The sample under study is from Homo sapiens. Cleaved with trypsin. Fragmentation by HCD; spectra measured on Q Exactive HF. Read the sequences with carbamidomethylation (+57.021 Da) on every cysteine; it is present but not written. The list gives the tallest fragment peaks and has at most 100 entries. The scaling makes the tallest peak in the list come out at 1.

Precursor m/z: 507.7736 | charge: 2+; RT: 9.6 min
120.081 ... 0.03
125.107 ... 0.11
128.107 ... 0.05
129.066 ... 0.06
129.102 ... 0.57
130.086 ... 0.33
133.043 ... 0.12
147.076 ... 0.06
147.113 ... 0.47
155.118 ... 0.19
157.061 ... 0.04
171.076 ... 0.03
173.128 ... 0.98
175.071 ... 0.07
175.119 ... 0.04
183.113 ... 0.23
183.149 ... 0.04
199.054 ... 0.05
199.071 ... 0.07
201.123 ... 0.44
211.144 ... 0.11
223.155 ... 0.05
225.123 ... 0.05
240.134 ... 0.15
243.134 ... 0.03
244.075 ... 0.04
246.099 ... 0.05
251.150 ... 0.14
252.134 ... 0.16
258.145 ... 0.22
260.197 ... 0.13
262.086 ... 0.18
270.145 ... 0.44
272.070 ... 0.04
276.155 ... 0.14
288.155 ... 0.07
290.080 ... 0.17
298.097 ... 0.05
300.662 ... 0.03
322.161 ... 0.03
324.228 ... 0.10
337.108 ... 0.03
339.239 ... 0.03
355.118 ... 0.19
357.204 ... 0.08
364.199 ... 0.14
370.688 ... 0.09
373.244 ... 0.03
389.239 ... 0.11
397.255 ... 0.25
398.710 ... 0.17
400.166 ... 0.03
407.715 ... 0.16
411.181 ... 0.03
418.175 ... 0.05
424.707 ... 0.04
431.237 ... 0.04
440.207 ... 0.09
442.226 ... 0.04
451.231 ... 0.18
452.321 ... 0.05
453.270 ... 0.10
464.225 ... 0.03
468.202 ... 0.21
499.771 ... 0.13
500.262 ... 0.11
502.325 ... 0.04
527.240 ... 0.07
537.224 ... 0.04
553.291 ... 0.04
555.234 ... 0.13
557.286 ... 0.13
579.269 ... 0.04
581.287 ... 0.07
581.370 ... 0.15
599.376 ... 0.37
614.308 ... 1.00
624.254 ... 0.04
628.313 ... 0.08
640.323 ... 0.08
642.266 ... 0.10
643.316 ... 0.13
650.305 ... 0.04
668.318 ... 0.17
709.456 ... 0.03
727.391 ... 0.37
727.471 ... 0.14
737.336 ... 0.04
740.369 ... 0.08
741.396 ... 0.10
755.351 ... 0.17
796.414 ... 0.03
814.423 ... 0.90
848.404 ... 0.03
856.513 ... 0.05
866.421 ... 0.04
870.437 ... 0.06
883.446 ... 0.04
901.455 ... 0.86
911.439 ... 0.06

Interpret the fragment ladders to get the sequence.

From precursor m/z 507.7736 and charge 2+, the neutral mass comes to 1013.533 Da.

y fragments, read from the C-terminus, starting with one water and one proton (19.018):
y1 147.113: +128.095 = K
y2 260.197: +113.084 = L/I
y3 397.255: +137.058 = H
y4 557.286: +160.031 = C(+57.02)
y5 614.308: +57.022 = G
y6 727.391: +113.083 = L/I
y7 814.423: +87.032 = S
y8 901.455: +87.032 = S
Between the last y ion and the whole peptide (MH+): 113.08 = L/I

b series read N-terminus first; origin at a proton (1.007):
b2 201.123: +200.116 = perhaps L/I + S, or T + V (order unknown)
b3 288.155: +87.032 = S
b(n) 755.351: +467.196 = a gap that this step does not resolve
End of the b ladder to MH+ - H2O: 241.18 = perhaps K + L/I (order unknown)

Match: LSSLGCHLK, calculated mass 1013.533 Da. Note that the steps do not separate L from I.

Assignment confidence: 0.99
Fragment ions:
147.113 → y1
260.197 → y2
397.255 → y3
557.286 → y4
614.308 → y5
727.391 → y6
364.199 → y6^2
814.423 → y7
407.715 → y7^2
901.455 → y8
451.231 → y8^2
201.123 → b2
288.155 → b3
755.351 → b7
129.102 → y1-H2O
130.086 → y1-NH3
796.414 → y7-H2O
398.710 → y7-H2O^2
883.446 → y8-H2O
442.226 → y8-H2O^2
183.113 → b2-H2O
270.145 → b3-H2O
737.336 → b7-H2O
173.128 → a2
147.076 → internal SS-CO
157.061 → internal SS-H2O
175.071 → internal SS
223.155 → internal HL-CO
240.134 → internal SLG-H2O
251.150 → internal HL
258.145 → internal SLG
298.097 → internal CH
355.118 → internal GCH
411.181 → internal CHL
418.175 → internal SLGC
468.202 → internal LGCH
133.043 → Imm-C(cam)